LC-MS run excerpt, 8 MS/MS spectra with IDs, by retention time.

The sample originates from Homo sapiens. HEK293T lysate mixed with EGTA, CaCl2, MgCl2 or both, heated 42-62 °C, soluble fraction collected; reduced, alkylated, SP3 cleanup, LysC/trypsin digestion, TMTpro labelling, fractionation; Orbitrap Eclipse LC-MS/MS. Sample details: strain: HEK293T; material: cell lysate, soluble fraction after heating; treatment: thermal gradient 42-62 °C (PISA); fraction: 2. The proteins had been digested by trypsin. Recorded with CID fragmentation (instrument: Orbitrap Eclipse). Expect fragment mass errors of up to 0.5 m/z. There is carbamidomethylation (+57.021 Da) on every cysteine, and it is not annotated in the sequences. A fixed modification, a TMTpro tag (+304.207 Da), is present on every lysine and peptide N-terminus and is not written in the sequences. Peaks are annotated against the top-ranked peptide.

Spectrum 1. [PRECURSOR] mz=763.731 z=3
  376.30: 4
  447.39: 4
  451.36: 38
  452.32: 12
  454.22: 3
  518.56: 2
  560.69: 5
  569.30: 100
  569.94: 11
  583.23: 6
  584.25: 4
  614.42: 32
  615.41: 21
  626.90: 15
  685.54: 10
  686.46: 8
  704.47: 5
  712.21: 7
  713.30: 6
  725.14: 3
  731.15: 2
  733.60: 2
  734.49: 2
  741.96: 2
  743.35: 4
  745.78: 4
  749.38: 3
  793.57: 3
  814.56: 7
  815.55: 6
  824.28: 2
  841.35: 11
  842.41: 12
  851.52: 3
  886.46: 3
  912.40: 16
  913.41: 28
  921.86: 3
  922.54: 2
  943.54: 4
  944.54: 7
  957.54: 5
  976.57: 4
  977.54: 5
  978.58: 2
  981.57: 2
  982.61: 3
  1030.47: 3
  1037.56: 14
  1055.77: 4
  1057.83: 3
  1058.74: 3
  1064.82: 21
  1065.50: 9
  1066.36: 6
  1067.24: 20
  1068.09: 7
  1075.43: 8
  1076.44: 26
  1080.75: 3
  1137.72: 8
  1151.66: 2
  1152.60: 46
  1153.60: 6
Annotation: 376.30 is b1+, 447.39 is b2+, 518.56 is b3+, 569.30 is y7++, 626.90 is y8++, 704.47 is b5+, 851.52 is b6+, 886.46 is y13++, 922.54 is b7+, 957.54 is y15++, 1037.56 is b8+, 1137.72 is y7+, 1152.60 is b9+, 1153.60 is b9+ isotope
Peptide: AAAGEFADDPCSSVKR (secure)

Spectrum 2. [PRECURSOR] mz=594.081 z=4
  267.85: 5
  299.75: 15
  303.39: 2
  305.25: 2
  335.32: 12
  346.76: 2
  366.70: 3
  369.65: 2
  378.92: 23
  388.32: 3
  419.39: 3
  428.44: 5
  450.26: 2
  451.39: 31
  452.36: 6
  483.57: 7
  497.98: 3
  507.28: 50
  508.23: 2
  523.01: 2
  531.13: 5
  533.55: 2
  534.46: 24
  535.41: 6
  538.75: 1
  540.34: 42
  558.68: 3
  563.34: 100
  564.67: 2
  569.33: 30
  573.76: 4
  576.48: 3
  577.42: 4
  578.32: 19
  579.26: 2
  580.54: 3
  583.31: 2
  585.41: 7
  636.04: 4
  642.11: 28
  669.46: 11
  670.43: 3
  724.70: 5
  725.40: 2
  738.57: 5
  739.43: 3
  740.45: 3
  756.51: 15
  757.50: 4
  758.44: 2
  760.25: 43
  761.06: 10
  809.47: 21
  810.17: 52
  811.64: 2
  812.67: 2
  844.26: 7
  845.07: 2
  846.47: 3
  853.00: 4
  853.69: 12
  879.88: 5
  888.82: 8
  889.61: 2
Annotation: 299.75 is y2++, 335.32 is y3++, 378.92 is y4++, 451.39 is y1+, 452.36 is y1+ isotope, 507.28 is b12+++, 540.34 is b13+++, 563.34 is y9++, 569.33 is b14+++, 642.11 is b16+++, 669.46 is y3+, 670.43 is y3+ isotope, 756.51 is y4+, 757.50 is y4+ isotope, 760.25 is b12++, 809.47 is b13++, 853.00 is b14++, 888.82 is b15++
Peptide: CVVHIHTPAGAAVSAM[Oxidation]K (secure)

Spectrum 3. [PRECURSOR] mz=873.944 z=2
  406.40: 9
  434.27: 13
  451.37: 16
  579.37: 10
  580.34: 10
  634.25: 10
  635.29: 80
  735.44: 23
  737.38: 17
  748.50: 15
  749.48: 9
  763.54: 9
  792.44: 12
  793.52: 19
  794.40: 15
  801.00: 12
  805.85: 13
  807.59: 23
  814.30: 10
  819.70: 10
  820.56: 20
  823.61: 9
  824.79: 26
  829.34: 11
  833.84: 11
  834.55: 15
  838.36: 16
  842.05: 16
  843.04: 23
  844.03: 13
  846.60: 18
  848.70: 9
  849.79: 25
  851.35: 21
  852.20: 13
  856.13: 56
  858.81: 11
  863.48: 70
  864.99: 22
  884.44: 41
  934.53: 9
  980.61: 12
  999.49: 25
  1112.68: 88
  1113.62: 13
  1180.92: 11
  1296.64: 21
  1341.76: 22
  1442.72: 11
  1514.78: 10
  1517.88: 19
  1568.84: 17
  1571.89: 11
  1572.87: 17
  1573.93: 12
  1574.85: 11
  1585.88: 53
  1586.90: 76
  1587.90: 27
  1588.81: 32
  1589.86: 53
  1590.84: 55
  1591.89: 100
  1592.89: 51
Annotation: 406.40 is b1+, 635.29 is b3+, 737.38 is y7+, 748.50 is b4+, 749.48 is b4+ isotope, 863.48 is b5+, 864.99 is p-H2O++, 884.44 is y8+, 999.49 is y9+, 1112.68 is y10+, 1113.62 is y10+ isotope, 1341.76 is y12+, 1572.87 is b12+, 1573.93 is b12+ isotope
Peptide: TNDLDFSTSSLSR (secure)

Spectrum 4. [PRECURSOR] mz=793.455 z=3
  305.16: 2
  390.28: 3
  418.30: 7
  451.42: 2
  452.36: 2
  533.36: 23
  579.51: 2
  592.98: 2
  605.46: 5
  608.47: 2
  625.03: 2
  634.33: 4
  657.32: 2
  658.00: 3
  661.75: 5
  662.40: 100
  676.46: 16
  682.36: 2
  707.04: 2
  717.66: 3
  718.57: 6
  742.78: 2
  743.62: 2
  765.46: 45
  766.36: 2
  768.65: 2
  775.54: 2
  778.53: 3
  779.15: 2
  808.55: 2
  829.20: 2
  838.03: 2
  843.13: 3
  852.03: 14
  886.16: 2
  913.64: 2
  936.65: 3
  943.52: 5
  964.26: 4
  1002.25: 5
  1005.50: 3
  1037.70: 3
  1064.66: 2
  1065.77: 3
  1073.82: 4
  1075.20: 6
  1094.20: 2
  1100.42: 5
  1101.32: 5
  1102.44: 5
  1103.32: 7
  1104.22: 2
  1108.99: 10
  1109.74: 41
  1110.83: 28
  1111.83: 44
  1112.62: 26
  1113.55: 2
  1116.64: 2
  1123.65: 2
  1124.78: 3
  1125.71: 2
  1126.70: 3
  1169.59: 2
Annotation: 451.42 is y1+, 676.46 is y3+, 682.36 is b3+, 718.57 is y7++, 852.03 is b9++, 943.52 is b5+, 964.26 is y11++, 1108.99 is y4+, 1169.59 is b7+
Peptide: FTENFPETKPQK (probable)

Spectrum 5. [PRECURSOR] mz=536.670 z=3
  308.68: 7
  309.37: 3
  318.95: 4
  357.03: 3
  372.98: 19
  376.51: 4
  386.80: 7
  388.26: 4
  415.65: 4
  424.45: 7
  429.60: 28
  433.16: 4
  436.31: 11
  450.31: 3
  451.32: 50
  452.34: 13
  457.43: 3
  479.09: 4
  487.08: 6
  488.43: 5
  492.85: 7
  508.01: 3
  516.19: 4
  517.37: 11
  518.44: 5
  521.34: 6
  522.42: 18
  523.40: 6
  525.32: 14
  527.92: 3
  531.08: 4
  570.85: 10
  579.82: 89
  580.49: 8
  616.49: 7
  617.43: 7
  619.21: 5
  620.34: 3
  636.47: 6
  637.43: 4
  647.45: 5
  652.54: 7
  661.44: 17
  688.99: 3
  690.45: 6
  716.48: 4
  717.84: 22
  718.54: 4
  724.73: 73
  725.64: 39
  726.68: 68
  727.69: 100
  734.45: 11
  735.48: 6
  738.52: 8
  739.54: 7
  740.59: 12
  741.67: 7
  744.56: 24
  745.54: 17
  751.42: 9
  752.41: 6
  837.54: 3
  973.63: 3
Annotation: 372.98 is b4++, 429.60 is b5++, 451.32 is y1+, 452.34 is y1+ isotope, 517.37 is b2+, 522.42 is y2+, 523.40 is y2+ isotope, 579.82 is b8++, 616.49 is b3+, 636.47 is y3+, 734.45 is y4-NH3+, 735.48 is y4-NH3+ isotope, 744.56 is b4+, 751.42 is y4+, 752.41 is y4+ isotope
Peptide: LVVQIDNAK (secure)

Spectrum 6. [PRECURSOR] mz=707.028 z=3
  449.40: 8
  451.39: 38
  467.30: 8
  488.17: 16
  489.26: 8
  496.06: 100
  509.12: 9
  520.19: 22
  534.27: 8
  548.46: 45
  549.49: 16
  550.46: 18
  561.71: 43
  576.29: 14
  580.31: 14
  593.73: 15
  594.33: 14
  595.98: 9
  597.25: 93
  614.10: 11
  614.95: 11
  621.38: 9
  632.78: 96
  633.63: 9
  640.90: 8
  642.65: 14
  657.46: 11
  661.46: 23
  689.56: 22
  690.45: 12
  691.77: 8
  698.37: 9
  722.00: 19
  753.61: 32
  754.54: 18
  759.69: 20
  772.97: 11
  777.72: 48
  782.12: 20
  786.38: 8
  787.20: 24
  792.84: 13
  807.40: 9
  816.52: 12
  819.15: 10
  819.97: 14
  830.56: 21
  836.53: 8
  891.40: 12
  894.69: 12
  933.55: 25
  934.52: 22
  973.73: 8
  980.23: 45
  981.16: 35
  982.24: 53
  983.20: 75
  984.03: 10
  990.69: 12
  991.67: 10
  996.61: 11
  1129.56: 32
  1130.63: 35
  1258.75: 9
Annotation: 449.40 is b2+ or b5++, 467.30 is y8++, 576.29 is y5+ or y10++, 593.73 is b8++, 642.65 is b9++, 836.53 is y7+, 933.55 is y8+
Peptide: SGRYEAAFPFLSPCGR (probable)

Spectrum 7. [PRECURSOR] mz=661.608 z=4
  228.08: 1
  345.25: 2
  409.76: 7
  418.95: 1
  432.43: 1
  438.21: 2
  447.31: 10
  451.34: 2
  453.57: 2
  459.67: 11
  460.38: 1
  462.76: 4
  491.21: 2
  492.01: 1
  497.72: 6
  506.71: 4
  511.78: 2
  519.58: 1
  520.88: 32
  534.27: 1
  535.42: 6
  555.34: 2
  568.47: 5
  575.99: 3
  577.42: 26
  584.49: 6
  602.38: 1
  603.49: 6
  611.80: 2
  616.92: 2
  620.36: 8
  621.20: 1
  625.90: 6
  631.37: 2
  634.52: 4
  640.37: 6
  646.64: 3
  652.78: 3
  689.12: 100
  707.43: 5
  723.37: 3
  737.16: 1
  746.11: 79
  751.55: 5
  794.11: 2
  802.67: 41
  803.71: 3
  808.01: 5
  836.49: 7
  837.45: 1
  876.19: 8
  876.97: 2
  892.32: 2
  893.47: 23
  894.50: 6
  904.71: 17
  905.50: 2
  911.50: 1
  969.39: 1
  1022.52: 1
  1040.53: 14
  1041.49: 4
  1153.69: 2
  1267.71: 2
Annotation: 447.31 is b6++, 459.67 is y9+++, 462.76 is y5++, 491.21 is b2+, 497.72 is y10+++, 520.88 is b7++, 535.42 is y11+++, 575.99 is y7++, 577.42 is b8++, 620.36 is b3+, 621.20 is b3+ isotope, 634.52 is b9++, 689.12 is y9++, 707.43 is b4+, 746.11 is y10++, 802.67 is y11++, 836.49 is b5+, 837.45 is b5+ isotope, 876.19 is y12++, 893.47 is b6+, 894.50 is b6+ isotope, 904.71 is y13++, 1040.53 is b7+, 1041.49 is b7+ isotope
Peptide: GEESEGFLNPELLETSRK (secure)

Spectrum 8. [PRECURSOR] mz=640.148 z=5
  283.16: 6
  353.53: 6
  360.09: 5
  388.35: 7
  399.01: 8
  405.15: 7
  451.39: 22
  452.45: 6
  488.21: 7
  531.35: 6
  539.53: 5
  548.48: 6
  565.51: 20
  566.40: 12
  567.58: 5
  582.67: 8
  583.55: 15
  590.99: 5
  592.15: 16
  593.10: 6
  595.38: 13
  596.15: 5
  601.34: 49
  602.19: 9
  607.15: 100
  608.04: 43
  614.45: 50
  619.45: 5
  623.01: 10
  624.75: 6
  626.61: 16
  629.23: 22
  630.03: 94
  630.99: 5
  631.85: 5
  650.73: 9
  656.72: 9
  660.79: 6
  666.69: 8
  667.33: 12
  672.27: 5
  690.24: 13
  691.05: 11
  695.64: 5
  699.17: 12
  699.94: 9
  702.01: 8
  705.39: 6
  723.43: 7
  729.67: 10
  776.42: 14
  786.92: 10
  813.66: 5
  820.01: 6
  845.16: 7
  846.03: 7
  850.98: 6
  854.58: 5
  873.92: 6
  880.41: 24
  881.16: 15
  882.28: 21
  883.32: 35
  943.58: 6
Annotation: 451.39 is y1+, 452.45 is y1+ isotope, 565.51 is y2+, 592.15 is y8++, 607.15 is b5++, 699.17 is y10++, 705.39 is y4-H2O+, 723.43 is y4+, 813.66 is y12++, 854.58 is y5+
Peptide: MQTDKPFDQTTISLQMGTNK (secure)